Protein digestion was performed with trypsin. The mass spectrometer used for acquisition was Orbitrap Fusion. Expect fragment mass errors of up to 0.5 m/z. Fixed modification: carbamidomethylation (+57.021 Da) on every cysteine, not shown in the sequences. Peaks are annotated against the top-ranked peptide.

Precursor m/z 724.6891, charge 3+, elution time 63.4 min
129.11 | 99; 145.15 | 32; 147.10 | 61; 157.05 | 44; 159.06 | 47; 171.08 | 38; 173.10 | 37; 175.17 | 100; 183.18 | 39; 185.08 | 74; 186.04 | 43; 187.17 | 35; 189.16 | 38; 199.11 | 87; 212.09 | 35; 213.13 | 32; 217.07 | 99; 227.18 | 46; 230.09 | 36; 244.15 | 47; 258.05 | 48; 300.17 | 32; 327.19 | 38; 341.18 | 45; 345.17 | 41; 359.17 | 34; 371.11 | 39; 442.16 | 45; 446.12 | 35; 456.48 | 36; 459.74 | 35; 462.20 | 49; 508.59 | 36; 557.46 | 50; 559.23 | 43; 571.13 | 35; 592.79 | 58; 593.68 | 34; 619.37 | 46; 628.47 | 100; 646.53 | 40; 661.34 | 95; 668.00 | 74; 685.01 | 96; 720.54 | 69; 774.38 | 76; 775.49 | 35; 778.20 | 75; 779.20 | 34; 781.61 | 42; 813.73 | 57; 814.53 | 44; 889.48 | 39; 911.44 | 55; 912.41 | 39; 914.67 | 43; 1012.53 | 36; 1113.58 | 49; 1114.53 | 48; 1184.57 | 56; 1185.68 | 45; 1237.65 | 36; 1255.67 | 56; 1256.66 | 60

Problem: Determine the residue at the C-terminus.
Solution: The residue is arginine (R).

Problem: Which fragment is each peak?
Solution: 628.47 [y12++]; 175.17 [y1]; 217.07 [b2]; 685.01 [y13++]; 661.34 [y6]; 199.11 [b2-H2O]; 774.38 [y7]; 778.20 [y15++]; 720.54 [y14++]; 592.79 [y11++]; 813.73 [y16++]; 1255.67 [y12]; 1184.57 [y11]; 911.44 [y8]; 557.46 [y10++]; 462.20 [y4]; 1113.58 [y10]; 1185.68 [y11 13C]; 157.05 [y1-H2O]; 914.67 [y18++]; 345.17 [b3]; 912.41 [y8 13C]; 189.16 [a2]; 1012.53 [y9]; 446.12 [b4]; 775.49 [y7 13C]

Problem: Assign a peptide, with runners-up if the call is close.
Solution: TDQTTADALAATTHLAQTADR (99%)

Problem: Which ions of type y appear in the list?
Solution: y1, y4, y6, y7, y8, y9, y10, y11, y12, y13, y14, y15, y16 and y18.

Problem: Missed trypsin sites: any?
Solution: No missed sites.